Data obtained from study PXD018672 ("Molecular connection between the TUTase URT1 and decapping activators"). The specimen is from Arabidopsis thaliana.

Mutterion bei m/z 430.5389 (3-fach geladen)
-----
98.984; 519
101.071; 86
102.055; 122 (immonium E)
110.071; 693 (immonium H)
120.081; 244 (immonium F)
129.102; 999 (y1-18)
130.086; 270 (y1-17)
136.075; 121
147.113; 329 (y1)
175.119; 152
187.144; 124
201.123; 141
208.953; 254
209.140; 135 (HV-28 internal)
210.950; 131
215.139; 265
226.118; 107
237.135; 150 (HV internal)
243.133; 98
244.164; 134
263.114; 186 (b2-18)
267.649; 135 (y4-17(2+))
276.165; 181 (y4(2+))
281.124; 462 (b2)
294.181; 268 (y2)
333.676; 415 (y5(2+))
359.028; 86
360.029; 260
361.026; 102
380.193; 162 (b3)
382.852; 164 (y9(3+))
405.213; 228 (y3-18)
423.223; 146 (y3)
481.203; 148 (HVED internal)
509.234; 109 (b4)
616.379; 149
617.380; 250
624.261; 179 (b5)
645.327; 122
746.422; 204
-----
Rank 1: (+42.01)-THVEDDKEFK
ID confidence: 99%
Modifications: acetylation on the N-terminus; Calculated monoisotopic mass: 1288.5935 Da; Precursor error: +1.0 ppm; Matched intensity: 63%; Neutral mass: 1288.595 Da